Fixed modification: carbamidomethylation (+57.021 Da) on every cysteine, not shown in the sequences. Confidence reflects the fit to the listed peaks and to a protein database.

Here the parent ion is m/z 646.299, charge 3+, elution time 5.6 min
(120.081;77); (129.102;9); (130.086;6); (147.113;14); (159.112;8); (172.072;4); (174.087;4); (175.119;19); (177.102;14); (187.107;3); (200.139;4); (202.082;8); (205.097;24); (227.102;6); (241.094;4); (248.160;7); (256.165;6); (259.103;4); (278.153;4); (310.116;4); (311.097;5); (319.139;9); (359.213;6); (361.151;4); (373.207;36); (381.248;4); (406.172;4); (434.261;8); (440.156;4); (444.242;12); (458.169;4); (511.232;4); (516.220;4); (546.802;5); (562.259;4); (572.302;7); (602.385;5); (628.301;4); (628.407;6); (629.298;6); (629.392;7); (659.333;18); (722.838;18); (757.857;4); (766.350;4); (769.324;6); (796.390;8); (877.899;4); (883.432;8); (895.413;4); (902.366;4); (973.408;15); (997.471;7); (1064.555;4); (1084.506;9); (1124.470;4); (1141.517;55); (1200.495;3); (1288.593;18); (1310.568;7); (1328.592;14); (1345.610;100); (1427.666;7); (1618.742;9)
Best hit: FGNSSVGFGSNSHSQAPEK 0.99
Formula: C82H121N25O30 | Explained intensity: 76% | Precursor neutral mass: 1935.875 Da | Residues whose order the peaks leave open: P17-E18
Identified fragments:
1345.610	y13
120.081	F immonium
1141.517	y11
373.207	y3
205.097	b2
1288.593	y12
659.333	y6
722.838	y14^2
177.102	a2
147.113	y1
1328.592	y13-17
444.242	y4
319.139	b3
129.102	y1-18
1084.506	y10
1618.742	y16
883.432	y8
202.082	internal NS
796.390	y7
1427.666	y14-17
572.302	y5
997.471	y9
130.086	y1-17
227.102	internal PE
174.087	internal NS-28
172.072	internal GN
1124.470	b12-17
766.350	y15^2
562.259	y11-18^2
757.857	y15-17^2
259.103	internal GNS
406.172	b4
241.094	internal GNS-18
895.413	y18^2
187.107	y3^2

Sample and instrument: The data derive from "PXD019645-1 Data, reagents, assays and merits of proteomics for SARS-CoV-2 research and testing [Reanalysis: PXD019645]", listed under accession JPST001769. The enzyme used for digestion was trypsin. Measured on Orbitrap Fusion Lumos.